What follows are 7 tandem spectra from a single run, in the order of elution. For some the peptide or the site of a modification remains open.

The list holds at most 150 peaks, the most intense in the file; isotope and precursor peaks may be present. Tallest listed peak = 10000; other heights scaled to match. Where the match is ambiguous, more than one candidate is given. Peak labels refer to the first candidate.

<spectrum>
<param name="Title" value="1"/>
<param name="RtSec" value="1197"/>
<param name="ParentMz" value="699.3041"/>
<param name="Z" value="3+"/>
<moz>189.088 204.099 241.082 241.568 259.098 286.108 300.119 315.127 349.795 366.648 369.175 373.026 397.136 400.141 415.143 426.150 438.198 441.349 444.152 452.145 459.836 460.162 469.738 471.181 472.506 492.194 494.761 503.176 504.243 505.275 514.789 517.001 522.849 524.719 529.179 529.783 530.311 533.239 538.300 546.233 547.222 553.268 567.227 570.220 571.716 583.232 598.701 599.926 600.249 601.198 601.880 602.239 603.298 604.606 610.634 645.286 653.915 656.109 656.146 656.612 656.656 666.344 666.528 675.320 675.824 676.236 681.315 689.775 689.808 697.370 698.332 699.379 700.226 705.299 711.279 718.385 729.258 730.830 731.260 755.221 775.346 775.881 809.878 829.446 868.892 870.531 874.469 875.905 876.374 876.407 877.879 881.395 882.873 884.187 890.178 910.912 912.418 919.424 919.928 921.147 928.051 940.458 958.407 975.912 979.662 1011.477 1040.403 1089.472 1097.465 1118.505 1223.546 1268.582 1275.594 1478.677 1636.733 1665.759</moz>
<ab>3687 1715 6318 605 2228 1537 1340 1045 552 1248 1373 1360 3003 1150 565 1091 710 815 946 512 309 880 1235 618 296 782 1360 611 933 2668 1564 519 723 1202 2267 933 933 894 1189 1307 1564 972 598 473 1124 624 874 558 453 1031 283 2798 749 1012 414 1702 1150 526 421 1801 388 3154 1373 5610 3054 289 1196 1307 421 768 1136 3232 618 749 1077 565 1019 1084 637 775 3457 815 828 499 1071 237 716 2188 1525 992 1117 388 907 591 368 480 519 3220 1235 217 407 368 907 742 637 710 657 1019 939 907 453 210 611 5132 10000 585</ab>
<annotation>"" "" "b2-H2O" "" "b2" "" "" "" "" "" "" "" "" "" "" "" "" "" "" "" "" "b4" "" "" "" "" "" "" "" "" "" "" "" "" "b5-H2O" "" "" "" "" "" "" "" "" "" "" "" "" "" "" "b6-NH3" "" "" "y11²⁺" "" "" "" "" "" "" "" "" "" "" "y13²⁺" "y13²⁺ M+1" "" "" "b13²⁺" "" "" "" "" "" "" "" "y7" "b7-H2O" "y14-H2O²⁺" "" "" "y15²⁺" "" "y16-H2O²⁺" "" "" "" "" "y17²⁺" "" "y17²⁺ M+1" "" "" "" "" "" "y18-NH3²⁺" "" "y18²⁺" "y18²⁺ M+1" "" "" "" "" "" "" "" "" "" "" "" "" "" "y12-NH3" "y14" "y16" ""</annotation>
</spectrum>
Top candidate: (ac)-SESNSAEGSDRSEEQVSGAK (prob. 0.90)

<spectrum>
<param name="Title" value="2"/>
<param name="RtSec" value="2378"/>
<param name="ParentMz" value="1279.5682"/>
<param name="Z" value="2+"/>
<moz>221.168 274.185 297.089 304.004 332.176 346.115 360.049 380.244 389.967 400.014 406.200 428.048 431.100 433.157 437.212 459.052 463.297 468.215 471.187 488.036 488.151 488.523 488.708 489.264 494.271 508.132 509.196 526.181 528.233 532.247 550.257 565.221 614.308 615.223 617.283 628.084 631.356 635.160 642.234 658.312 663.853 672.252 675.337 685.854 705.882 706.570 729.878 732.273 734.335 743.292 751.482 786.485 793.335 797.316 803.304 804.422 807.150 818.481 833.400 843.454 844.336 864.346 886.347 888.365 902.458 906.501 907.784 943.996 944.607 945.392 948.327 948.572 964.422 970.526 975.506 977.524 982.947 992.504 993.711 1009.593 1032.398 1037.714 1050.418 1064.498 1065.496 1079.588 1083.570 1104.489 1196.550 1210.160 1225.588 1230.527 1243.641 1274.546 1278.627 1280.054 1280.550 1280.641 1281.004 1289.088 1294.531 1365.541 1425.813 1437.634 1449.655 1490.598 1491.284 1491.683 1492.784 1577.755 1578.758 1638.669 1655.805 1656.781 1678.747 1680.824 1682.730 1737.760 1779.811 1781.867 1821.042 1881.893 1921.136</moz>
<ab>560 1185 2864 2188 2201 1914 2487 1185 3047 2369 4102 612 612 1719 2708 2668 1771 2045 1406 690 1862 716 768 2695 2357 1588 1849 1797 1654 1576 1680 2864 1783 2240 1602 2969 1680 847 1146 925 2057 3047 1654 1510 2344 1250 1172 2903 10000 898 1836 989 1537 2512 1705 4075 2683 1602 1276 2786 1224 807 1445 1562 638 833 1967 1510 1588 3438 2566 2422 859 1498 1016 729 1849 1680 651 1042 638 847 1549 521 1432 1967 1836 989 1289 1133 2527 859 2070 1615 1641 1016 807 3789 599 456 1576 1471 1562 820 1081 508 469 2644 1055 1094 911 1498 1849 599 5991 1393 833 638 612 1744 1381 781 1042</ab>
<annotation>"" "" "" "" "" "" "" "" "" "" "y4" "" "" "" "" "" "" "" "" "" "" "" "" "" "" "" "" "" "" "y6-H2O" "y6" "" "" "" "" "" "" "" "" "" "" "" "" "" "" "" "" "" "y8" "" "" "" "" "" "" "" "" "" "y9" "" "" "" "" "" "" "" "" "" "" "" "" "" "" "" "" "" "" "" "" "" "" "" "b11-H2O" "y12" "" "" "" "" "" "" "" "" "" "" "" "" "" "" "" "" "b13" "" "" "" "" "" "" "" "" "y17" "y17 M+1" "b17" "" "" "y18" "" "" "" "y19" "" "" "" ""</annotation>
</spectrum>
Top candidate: SSSEESATTTSPESISGSVPSSGSSGR (prob. 0.90)

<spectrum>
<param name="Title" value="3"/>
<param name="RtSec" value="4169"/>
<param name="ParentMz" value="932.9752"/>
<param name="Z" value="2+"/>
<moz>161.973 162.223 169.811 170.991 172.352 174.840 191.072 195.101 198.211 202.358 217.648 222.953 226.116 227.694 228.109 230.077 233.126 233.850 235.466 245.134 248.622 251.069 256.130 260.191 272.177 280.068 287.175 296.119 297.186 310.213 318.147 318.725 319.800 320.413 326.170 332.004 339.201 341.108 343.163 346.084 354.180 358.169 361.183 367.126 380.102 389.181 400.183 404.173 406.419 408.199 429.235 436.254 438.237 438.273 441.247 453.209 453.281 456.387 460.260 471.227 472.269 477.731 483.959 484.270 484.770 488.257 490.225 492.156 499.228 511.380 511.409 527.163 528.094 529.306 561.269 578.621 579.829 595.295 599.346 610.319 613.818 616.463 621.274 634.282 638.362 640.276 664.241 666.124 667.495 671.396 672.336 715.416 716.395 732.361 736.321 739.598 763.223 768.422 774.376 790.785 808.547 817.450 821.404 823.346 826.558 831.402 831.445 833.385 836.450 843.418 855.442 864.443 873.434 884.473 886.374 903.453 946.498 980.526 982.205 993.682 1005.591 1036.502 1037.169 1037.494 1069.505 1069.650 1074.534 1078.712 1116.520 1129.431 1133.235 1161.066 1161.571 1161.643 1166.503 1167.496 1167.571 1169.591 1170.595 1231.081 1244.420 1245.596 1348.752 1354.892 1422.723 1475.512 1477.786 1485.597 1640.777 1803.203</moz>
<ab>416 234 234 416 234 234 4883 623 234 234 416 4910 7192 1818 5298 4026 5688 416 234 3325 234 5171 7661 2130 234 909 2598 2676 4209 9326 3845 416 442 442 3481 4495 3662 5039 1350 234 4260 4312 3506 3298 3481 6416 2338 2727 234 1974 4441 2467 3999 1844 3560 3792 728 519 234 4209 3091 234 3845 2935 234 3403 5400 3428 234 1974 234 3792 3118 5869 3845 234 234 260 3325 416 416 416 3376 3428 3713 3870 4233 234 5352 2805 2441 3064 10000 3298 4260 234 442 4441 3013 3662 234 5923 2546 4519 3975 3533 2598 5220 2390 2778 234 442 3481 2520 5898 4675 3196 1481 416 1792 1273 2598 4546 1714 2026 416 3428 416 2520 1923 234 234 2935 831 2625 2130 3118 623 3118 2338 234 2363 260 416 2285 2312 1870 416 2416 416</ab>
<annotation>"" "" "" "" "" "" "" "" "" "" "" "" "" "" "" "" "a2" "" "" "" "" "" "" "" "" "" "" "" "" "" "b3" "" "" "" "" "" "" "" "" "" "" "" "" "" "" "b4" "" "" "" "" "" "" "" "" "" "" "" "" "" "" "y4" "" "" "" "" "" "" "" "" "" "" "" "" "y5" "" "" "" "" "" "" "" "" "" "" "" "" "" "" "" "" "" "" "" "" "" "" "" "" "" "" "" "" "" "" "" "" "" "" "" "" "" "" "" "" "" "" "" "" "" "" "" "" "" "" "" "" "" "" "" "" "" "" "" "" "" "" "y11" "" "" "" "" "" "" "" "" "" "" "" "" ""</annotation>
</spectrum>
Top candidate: YPGAPIVMGYTSVGPEVK (prob. 0.90)

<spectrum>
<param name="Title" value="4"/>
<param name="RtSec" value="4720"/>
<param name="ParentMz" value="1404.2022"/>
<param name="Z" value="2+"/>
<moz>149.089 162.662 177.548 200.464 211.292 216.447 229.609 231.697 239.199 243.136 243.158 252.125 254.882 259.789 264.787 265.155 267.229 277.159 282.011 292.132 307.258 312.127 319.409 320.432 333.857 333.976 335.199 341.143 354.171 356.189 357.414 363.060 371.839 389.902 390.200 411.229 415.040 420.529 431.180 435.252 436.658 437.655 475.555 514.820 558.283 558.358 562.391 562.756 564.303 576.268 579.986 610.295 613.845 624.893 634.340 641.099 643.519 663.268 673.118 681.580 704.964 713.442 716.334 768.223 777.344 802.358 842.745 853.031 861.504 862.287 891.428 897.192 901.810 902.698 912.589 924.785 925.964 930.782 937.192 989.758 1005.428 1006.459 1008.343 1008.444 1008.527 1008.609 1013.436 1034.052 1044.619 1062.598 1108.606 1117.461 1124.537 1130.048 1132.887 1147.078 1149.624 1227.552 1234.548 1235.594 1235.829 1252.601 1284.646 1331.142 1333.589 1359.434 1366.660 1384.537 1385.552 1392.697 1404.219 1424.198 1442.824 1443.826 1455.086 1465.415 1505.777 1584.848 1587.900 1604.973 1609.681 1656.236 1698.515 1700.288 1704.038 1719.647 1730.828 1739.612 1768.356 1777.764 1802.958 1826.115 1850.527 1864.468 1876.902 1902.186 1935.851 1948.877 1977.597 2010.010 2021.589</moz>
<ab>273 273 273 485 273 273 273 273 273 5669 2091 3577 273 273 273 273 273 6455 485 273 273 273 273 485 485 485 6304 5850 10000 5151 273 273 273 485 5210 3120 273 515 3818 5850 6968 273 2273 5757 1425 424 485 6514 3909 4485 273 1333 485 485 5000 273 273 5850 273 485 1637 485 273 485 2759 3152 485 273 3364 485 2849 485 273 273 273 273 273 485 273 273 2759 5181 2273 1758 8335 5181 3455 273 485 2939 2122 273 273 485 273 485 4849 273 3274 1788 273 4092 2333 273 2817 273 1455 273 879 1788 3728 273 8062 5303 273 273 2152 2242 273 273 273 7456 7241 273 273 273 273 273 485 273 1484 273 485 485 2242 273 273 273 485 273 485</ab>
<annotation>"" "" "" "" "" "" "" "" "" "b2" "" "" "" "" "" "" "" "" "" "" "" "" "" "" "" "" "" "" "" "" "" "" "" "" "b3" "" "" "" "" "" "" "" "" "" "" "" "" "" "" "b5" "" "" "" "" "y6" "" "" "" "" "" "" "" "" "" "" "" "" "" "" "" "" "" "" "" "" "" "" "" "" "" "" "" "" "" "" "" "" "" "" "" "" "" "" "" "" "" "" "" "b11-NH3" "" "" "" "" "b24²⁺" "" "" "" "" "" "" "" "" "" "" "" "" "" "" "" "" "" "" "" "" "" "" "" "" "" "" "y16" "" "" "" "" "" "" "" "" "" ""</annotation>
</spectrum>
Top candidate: IEFEGQSVDFVDPNKQNLIAEVSTK (prob. 0.60)

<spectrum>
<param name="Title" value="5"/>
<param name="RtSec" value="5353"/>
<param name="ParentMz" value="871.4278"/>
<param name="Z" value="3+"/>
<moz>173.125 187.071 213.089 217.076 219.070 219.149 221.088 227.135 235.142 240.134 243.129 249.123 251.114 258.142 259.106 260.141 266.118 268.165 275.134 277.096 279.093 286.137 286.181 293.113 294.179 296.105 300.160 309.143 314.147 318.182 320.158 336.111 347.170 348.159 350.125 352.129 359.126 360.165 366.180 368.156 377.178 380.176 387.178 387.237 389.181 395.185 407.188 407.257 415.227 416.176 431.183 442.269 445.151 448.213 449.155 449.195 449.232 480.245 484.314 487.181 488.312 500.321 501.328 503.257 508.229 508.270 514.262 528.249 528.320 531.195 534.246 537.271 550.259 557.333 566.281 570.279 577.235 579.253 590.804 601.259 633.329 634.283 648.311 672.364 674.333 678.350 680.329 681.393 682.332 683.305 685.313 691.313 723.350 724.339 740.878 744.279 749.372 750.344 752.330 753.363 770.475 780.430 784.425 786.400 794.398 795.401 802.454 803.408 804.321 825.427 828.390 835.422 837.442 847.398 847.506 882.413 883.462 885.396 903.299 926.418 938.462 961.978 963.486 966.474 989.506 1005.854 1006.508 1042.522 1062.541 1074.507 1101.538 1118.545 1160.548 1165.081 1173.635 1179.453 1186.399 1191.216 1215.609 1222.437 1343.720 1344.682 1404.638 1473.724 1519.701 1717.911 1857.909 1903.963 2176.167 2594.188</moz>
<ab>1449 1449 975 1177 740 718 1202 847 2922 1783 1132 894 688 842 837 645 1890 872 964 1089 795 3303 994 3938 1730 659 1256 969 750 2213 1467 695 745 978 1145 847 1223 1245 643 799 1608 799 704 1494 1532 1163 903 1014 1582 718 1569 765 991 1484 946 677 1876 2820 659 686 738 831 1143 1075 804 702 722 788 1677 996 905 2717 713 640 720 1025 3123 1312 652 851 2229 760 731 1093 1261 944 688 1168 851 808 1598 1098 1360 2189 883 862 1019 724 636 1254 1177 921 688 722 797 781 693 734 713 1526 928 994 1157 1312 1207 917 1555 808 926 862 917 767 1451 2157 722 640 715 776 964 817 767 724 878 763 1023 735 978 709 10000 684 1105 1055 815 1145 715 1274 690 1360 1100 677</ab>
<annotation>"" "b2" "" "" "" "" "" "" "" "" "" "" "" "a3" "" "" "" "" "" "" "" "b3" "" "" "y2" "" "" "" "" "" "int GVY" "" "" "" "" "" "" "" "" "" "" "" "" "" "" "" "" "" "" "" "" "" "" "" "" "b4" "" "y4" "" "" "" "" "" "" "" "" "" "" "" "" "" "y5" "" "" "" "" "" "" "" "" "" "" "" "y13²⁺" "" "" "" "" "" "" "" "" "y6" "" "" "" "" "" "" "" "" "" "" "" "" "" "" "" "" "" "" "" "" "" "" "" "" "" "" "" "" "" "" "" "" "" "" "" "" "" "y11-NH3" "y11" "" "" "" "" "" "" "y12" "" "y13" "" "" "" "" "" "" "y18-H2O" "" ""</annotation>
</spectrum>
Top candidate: EGVYELATFQMKPGGPALWGDAFK (prob. 0.90)

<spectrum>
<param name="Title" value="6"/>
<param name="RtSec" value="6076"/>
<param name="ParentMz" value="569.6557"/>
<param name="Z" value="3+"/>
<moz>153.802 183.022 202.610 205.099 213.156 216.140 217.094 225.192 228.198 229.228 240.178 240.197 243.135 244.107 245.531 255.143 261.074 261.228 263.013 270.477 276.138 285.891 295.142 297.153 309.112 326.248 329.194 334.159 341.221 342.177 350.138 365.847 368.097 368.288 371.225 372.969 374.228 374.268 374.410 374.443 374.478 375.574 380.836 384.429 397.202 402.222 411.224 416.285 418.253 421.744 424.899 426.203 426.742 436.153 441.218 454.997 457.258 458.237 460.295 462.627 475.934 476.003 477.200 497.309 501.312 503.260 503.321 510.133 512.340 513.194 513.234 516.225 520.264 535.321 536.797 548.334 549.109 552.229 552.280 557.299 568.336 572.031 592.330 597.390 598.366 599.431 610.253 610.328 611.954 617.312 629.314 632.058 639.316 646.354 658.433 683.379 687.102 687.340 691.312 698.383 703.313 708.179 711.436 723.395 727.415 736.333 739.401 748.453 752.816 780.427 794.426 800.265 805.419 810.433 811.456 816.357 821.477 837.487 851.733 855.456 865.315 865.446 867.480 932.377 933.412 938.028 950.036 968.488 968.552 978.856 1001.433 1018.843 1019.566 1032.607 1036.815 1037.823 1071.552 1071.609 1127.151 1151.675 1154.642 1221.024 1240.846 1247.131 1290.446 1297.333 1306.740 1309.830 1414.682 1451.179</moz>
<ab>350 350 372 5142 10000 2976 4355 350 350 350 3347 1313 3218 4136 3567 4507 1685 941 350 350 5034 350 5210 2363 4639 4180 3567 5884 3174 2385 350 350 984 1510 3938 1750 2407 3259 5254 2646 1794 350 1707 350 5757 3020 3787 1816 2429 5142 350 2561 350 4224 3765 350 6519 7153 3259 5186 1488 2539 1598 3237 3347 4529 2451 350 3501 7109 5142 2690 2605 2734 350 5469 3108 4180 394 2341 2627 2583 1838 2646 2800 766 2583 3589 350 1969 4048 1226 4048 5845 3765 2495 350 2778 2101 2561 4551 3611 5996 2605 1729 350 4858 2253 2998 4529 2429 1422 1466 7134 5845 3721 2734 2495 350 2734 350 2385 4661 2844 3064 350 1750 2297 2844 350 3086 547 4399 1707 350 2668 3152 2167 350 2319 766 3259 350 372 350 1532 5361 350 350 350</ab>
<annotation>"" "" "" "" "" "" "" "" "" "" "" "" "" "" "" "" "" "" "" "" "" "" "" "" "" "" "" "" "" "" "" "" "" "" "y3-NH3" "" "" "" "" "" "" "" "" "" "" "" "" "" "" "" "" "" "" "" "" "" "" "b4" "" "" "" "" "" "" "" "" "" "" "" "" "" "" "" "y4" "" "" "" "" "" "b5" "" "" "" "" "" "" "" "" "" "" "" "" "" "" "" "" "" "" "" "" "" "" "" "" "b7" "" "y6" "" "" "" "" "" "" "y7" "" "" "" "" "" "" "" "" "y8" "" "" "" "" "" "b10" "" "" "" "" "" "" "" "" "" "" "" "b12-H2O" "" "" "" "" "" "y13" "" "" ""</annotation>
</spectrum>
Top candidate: TIWGVLGLGAFGFQLK (prob. 0.90)

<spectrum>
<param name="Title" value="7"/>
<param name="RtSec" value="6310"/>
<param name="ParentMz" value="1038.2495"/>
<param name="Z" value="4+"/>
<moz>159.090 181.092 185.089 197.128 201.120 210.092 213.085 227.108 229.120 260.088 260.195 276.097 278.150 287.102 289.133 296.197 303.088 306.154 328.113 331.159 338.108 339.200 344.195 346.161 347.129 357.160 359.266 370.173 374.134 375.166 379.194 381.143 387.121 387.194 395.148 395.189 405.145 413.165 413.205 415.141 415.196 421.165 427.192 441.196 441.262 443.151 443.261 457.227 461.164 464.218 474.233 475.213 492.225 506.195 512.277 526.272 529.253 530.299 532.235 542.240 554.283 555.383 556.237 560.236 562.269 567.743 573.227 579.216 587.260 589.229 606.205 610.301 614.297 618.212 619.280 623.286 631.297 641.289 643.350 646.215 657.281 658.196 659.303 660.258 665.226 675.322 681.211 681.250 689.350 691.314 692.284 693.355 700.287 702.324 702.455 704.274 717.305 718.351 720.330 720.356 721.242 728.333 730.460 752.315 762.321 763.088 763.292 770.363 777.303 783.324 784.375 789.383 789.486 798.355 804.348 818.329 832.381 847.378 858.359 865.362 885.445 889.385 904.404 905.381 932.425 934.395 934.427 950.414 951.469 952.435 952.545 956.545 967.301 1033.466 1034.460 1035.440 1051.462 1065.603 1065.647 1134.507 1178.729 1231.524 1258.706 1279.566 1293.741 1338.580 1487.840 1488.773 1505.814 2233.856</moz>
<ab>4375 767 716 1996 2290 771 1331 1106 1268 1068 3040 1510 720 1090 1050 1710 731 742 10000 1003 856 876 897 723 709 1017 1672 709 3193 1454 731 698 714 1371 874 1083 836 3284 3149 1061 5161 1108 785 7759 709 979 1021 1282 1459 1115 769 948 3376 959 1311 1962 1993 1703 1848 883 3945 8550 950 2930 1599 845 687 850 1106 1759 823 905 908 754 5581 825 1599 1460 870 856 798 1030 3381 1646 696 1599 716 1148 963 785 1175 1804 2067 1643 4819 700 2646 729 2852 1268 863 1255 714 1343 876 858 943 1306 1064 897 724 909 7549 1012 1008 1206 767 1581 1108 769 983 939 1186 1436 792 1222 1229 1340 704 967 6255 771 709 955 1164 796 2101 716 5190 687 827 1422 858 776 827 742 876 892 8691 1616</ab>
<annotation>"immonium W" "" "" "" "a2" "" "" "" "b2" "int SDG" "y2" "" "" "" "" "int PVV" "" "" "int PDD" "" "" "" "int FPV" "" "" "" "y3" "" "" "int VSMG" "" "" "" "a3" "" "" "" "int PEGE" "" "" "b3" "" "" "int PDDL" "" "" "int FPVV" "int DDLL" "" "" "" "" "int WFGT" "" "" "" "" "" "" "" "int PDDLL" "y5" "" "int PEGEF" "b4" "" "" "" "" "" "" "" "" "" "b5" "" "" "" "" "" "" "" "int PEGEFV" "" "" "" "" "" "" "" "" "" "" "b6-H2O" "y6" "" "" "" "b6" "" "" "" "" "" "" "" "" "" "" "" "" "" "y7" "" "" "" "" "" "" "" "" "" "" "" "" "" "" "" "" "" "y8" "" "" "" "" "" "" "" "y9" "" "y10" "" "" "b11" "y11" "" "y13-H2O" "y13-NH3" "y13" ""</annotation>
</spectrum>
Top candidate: DIWFGTPEGEFVSMGVISDGNSYGVPDDLLYSFPVVIK (prob. 0.90)

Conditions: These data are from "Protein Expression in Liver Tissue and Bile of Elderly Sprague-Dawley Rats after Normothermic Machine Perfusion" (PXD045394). Biological source: Rattus norvegicus. Protease for the digest: trypsin. The instrument used was impact II.